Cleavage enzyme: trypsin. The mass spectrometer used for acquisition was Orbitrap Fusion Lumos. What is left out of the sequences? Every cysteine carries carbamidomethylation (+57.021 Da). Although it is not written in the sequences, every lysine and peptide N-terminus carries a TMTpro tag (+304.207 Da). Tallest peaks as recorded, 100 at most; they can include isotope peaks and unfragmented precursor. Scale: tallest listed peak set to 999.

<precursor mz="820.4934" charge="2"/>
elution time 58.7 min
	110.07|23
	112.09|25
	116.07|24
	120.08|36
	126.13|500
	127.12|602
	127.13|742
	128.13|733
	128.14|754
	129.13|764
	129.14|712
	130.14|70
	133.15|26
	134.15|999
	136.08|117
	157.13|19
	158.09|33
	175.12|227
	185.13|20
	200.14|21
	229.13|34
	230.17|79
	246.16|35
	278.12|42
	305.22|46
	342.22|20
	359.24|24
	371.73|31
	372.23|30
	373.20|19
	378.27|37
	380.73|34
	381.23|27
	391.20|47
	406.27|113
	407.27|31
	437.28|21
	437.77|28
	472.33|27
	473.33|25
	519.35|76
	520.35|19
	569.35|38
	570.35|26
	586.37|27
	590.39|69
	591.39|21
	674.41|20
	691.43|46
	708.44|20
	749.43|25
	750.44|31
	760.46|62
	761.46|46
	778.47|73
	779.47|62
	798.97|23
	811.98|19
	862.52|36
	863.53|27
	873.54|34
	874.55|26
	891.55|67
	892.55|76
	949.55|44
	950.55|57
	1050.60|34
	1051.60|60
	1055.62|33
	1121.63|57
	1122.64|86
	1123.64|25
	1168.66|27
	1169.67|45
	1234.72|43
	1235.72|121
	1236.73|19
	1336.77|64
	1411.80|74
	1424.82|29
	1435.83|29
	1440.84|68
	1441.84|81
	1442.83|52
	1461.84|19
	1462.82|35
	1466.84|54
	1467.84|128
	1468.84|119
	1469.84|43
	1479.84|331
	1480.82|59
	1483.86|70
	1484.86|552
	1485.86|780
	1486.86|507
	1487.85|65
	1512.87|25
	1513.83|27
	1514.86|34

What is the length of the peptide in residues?
The peptide is 12 residues long.

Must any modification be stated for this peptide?
Modifications to report: none.

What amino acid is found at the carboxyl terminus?
Arginine, i.e. R.

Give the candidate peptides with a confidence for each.
TLATSLYNLLAR, 99%

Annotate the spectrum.
y1 (175.12) | y2 (246.16) | y3 (359.24) | y4 (472.33) | y5 (586.37) | y6 (749.43) | y7 (862.52) | y8 (949.55) | y9 (1050.60) | y10 (1121.63) | y11 (1234.72) | b1 (406.27) | b2 (519.35) | b3 (590.39) | b4 (691.43) | b5 (778.47) | b6 (891.55) | b8 (1168.66) | y1-NH3 (158.09) | y2-NH3 (229.13) | y3-NH3 (342.22) | y5-NH3 (569.35) | b5-H2O (760.46) | b6-H2O (873.54) | a1 (378.27) | prec-NH3^2+ (811.98) | int. LYN (391.20) | immonium R-NH3 (112.09) | immonium Y (136.08) | tag ion (305.22) | tag reporter (126.13) | tag reporter (127.12) | tag reporter (127.13) | tag reporter (128.13) | tag reporter (128.14) | tag reporter (129.13) | tag reporter (129.14) | tag reporter (130.14) | tag reporter (133.15) | tag reporter (134.15) | b1 isotope (407.27) | b2 isotope (520.35) | y5-NH3 isotope (570.35) | b3 isotope (591.39) | b5-H2O isotope (761.46) | b5 isotope (779.47) | y7 isotope (863.53) | b6-H2O isotope (874.55) | b6 isotope (892.55)

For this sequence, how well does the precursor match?
Calculated m/z: 820.4887; error: +5.7 ppm.

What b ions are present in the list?
b1, b2, b3, b4, b5, b6 and b8.

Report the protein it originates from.
Beta-galactosidase (Glb1, P23780), residues 289 to 300; number of other genes with the same peptide: 2.